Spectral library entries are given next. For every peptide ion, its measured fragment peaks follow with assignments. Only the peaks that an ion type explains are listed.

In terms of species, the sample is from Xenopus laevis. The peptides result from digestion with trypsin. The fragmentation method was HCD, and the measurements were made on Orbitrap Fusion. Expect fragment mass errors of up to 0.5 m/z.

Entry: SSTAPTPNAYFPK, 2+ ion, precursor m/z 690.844
129.10, int 27 (y1-H2O+)
136.08, int 13 (immonium Y)
147.02, int 19 (y1+ or a2+)
175.14, int 14 (b2+)
226.10, int 14 (y2-H2O+)
244.13, int 54 (y2+)
258.06, int 93 (b3-H2O+)
276.06, int 20 (b3+)
329.04, int 50 (b4-H2O+)
391.17, int 19 (y3+)
419.13, int 11 (y7++)
518.18, int 12 (y9++)
554.28, int 10 (y4+)
594.94, int 12 (y11-H2O++)
836.29, int 57 (y7+)
937.37, int 11 (y8+)
1016.43, int 8 (y9-H2O+)
1034.41, int 100 (y9+)
1035.39, int 81 (y9+ M+1)
Conf.: 99%

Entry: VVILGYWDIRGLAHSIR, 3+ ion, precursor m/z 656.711
136.04, int 11 (immonium Y)
171.10, int 39 (a2+)
175.17, int 13 (y1+)
199.17, int 49 (b2+)
284.16, int 5 (a3+)
312.17, int 15 (b3+)
455.28, int 5 (y8++)
511.88, int 40 (y9++)
653.41, int 6 (y11-H2O++)
662.43, int 15 (y11++)
772.53, int 74 (y13++)
829.14, int 95 (y14++)
885.60, int 100 (y15++)
935.04, int 19 (y16++)
Conf.: 98%

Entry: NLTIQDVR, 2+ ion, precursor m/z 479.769
175.07, int 28 (y1+)
200.11, int 100 (a2+)
211.18, int 15 (b2-NH3+)
228.08, int 20 (b2+)
274.12, int 80 (y2+)
311.11, int 17 (b3-H2O+)
389.13, int 12 (y3+)
500.21, int 9 (y4-NH3+)
517.19, int 33 (y4+)
518.25, int 11 (y4+ M+1)
630.30, int 38 (y5+)
631.28, int 16 (y5+ M+1)
685.23, int 6 (b6+)
731.27, int 94 (y6+)
Conf.: 99%